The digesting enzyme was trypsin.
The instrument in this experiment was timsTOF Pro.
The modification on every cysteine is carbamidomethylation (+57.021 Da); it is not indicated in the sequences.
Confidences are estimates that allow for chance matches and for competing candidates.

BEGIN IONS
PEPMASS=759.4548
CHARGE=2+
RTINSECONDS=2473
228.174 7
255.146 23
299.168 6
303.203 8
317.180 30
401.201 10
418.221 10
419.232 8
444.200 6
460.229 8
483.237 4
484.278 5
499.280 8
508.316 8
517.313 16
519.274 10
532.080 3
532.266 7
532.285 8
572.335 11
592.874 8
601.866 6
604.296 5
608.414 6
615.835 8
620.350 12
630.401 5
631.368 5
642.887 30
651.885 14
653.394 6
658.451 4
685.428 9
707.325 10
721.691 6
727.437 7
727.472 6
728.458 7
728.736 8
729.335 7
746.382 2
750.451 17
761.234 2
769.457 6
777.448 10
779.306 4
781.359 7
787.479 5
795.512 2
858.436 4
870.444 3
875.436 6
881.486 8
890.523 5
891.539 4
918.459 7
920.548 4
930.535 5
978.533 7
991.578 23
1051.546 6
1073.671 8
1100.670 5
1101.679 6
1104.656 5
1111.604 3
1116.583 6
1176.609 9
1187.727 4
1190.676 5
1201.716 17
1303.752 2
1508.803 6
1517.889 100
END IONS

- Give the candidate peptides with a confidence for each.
  SKTPLTIFLVN(deam)GVK - fairly confident, 95%

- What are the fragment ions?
  299.168 b3-H2O, 303.203 y3, 317.180 b3, 401.201 y4-NH3, 642.887 y12-H2O++, 651.885 y12++, 685.428 internal PLTIFL, 750.451 prec-H2O++, 777.448 y7, 890.523 y8, 991.578 y9, 1100.670 b10, 1104.656 y10, 1201.716 y11, 1517.889 prec

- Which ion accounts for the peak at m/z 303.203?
  m/z 303.203 is identified as y3, representing the last 3 residues (GVK), charge 1+.

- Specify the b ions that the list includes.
  b3 and b10.

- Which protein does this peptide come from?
  RNA-binding protein Hfq (hfq, B8GW92), residues 20 to 33.

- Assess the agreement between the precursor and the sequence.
  Using the theoretical m/z of 759.4505, one obtains an error of +5.6 ppm.